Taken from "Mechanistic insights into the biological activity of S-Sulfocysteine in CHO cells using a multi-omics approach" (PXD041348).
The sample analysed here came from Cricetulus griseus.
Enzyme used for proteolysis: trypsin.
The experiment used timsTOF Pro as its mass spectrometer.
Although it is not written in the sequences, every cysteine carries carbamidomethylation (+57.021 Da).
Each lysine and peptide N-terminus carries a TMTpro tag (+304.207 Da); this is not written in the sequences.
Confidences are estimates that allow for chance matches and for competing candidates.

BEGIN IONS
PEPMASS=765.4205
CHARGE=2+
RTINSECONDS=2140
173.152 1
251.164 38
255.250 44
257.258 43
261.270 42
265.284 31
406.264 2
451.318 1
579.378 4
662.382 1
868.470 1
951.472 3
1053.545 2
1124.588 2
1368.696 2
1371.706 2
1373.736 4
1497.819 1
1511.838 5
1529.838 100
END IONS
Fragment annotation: b1 (406.264); y1 (451.318); y2 (579.378); b4 (662.382); y5 (868.470); b7 (951.472); y7 (1053.545); y8 (1124.588); precursor (1529.838)
Interpretation: TAGQSSDQK
Match confidence: 90%
Competing matches: none
Modified residues: only the fixed ones
Monoisotopic mass: 1528.8342 Da
Share of listed intensity explained: 35%
Backbone bonds with an ion: 5 of 8
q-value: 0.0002
Neutral mass: 1528.826 Da
Residues the ladder does not order: G3-Q4, S5-D7